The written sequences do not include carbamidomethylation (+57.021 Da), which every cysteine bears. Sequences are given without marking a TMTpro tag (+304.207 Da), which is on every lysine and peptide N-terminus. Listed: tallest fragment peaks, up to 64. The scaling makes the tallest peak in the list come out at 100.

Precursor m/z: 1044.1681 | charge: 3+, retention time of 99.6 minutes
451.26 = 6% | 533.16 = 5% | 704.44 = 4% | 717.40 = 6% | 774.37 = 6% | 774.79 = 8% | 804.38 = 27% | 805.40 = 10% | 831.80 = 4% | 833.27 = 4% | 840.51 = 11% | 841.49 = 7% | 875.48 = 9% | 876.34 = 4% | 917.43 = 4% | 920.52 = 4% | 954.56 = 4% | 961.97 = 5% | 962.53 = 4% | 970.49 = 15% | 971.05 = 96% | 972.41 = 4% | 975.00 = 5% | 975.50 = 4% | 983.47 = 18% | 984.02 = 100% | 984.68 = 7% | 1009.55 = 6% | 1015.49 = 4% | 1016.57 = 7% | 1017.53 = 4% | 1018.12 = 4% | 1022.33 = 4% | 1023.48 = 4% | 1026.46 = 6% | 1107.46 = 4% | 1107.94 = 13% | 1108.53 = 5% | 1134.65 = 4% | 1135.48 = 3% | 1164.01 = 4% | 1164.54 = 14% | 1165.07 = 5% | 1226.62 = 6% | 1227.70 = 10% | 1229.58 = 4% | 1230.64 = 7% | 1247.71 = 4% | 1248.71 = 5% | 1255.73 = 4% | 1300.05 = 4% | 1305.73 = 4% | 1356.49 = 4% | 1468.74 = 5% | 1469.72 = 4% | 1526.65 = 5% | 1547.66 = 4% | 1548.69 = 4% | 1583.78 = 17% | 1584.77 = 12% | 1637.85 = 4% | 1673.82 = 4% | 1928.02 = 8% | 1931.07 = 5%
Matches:
1) ENIDVFGFELDPEDM[+15.9949]AAISALNEDR 90%
Elemental formula: C129[13C]7H209N31[15N]2O49S; Calculated mass: 3129.4773 Da; Intensity explained: 27%; Source protein: Oxidoreductase of aldo/keto reductase family, subgroup 1 (KY5_6893c, A0A291QJL5); Measured neutral mass: 3129.482 Da; Residues the ladder does not order: E1-V5, F6-G7, E9-L10, P12-A17, A20-L21, N22-R25
Matched peaks:
| m/z | ion |
|---|---|
| 533.16 | y(4) |
| 717.40 | y(6) |
| 774.79 | y(14)²⁺ |
| 804.38 | y(7) |
| 805.40 | y(7) 13C |
| 875.48 | b(5) |
| 876.34 | b(5) 13C |
| 917.43 | y(8) |
| 970.49 | y(9)-H2O |
| 1026.46 | y(18)²⁺ |
| 1107.94 | b(17)²⁺ |
| 1164.54 | b(18)²⁺ |
| 1226.62 | b(8) |
| 1468.74 | b(10) |
| 1547.66 | y(14) |
| 1583.78 | b(11) |
| 1584.77 | b(11) 13C |

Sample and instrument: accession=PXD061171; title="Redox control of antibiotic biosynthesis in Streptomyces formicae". Origin (species): Streptomyces formicae. The sample: material: whole-cell biomass; medium: SFM agar; time: 5 days growth. The protease used was trypsin. Instrument: Orbitrap Eclipse (fragmentation by CID). Expect fragment mass errors of up to 0.5 m/z.